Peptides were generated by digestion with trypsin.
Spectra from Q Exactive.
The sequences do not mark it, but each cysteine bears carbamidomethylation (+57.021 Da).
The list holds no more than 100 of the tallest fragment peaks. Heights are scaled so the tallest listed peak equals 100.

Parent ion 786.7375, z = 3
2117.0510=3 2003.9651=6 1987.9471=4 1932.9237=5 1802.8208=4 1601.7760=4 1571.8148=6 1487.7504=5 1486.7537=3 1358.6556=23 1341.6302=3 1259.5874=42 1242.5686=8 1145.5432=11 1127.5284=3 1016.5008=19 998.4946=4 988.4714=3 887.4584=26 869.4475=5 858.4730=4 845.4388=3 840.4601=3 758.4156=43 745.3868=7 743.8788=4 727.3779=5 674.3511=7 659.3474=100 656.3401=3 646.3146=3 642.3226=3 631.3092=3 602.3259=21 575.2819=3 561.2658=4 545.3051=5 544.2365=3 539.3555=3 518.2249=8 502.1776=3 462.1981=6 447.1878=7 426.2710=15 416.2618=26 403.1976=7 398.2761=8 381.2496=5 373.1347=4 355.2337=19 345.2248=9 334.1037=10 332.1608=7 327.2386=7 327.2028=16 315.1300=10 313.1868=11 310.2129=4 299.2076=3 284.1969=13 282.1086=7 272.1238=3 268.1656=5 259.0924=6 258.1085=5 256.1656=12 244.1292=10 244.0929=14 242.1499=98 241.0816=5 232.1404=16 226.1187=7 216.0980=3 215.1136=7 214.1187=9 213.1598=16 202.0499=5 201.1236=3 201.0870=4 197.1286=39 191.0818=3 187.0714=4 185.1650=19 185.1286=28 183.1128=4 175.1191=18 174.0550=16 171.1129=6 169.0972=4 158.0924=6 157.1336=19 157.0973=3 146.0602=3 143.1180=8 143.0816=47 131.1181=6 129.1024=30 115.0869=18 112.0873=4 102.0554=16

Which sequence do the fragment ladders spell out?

Given a precursor m/z of 786.7375 and a charge of 3+, the neutral mass equals 2357.191 Da.

The y series is read from the C-terminus and starts from water plus a proton (19.018):
y1 175.1191: +156.1013 = R
y2 232.1404: +57.0213 = G
y3 345.2248: +113.0844 = L/I
y4 416.2618: +71.0370 = A
y5 545.3051: +129.0433 = E
y6 602.3259: +57.0208 = G
y7 659.3474: +57.0215 = G
y8 758.4156: +99.0682 = V
y9 887.4584: +129.0428 = E
y10 1016.5008: +129.0424 = E
y11 1145.5432: +129.0424 = E
y12 1259.5874: +114.0442 = N
y13 1358.6556: +99.0682 = V
y14 1486.7537: +128.0981 = K
y15 1601.7760: +115.0223 = D
y? 1932.9237: +331.1477 = residues not identified by this step
y? 2003.9651: +71.0414 = A
y? 2117.0510: +113.0859 = L/I
Beyond the last y ion, up to the whole peptide (MH+): 241.15 = a gap consistent with L/I + Q

b series from the N-terminal end, starting value H+ (1.007):
b2 143.0816: +142.0743 = perhaps A + A
b3 242.1499: +99.0683 = V
b4 355.2337: +113.0838 = L/I
b5 426.2710: +71.0373 = A
b6 539.3555: +113.0845 = L/I

Across the two ladders, b 539.3555 to the complement of y 1601.7760: 218.07 = a gap consistent with A + M(+15.99), or M + S

Together the steps give <gap 142.0743>VLAL<gap 218.07>DKVNEEEVGGEALGR, with each open stretch written as its mass. I and L are not distinguished.

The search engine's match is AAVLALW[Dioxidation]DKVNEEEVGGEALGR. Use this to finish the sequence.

Gap 142.0743 -> AA (142.074)
Gap 218.07 -> W[Dioxidation] (218.069)
Whole peptide: calculated 2357.186 Da, measured 2357.191.

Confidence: 0.85
Peak identities: 175.1191 (y1); 232.1404 (y2); 345.2248 (y3); 416.2618 (y4); 545.3051 (y5); 602.3259 (y6); 659.3474 (y7); 758.4156 (y8); 887.4584 (y9); 1016.5008 (y10); 1145.5432 (y11); 1259.5874 (y12); 1358.6556 (y13); 1486.7537 (y14); 743.8788 (y14++); 1601.7760 (y15); 1932.9237 (y17); 2003.9651 (y18); 2117.0510 (y19); 143.0816 (b2); 242.1499 (b3); 355.2337 (b4); 426.2710 (b5); 539.3555 (b6); 158.0924 (y1-NH3); 215.1136 (y2-NH3); 642.3226 (y7-NH3); 869.4475 (y9-H2O); 998.4946 (y10-H2O); 1127.5284 (y11-H2O); 1242.5686 (y12-NH3); 1341.6302 (y13-NH3); 1802.8208 (y16-NH3); 115.0869 (a2); 327.2386 (a4); 398.2761 (a5); 129.1024 (int(VG-CO)); 143.1180 (int(AV-CO)); 157.0973 (int(VG)); 157.1336 (int(LA-CO)); 171.1129 (int(AV)); 185.1286 (int(LA)); 185.1650 (int(VL-CO)); 187.0714 (int(GE)); 201.0870 (int(EA)); 213.1598 (int(VL)); 214.1187 (int(VN)); 216.0980 (int(NE-CO)); 241.0816 (int(EE-H2O)); 244.0929 (int(NE)); 244.1292 (int(DK)); 258.1085 (int(GEA)); 259.0924 (int(EE)); 284.1969 (int(AVL)); 315.1300 (int(GGEA)); 332.1608 (int(LW[Dioxidation])); 334.1037 (int(W[Dioxidation]D)); 373.1347 (int(NEE)); 403.1976 (int(ALW[Dioxidation])); 447.1878 (int(LW[Dioxidation]D)); 462.1981 (int(W[Dioxidation]DK)); 502.1776 (int(NEEE)); 518.2249 (int(ALW[Dioxidation]D)); 561.2658 (int(W[Dioxidation]DKV)); 575.2819 (int(LW[Dioxidation]DK)); 102.0554 (E immonium); 112.0873 (R-NH3 immonium); 1487.7504 (y14 M+1)